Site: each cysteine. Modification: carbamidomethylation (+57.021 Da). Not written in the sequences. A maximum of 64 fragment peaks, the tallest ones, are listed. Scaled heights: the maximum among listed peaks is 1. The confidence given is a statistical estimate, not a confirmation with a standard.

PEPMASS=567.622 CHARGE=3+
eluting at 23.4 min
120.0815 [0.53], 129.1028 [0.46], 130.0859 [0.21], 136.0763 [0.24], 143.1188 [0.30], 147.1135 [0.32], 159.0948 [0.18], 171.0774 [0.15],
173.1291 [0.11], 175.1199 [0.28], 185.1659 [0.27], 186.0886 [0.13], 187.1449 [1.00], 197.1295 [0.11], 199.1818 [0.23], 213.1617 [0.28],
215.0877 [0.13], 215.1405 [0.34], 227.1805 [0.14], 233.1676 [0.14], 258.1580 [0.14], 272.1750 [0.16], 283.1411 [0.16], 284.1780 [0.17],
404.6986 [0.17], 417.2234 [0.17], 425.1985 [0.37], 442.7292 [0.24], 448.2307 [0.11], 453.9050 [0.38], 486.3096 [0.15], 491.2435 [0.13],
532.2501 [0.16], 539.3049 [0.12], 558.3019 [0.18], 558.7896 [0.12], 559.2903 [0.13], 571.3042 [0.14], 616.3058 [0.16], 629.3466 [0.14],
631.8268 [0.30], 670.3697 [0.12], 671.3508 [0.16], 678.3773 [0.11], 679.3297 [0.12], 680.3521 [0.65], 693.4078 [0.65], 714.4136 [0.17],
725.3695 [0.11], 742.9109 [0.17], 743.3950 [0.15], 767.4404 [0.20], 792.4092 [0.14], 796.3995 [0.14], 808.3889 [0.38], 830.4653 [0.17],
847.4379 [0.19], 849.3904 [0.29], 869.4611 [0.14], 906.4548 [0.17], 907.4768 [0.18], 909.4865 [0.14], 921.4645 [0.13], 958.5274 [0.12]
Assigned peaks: no ion series assigned
Candidate sequences: unidentified

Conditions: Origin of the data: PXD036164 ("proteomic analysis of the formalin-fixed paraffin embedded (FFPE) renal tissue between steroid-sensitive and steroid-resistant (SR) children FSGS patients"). Sample origin: Homo sapiens. Sample conditions: material: kidney biopsy, formalin-fixed paraffin-embedded; clinical group: focal segmental glomerulosclerosis (children). For digestion, trypsin was used. Note that the data were acquired on Q Exactive HF with HCD fragmentation.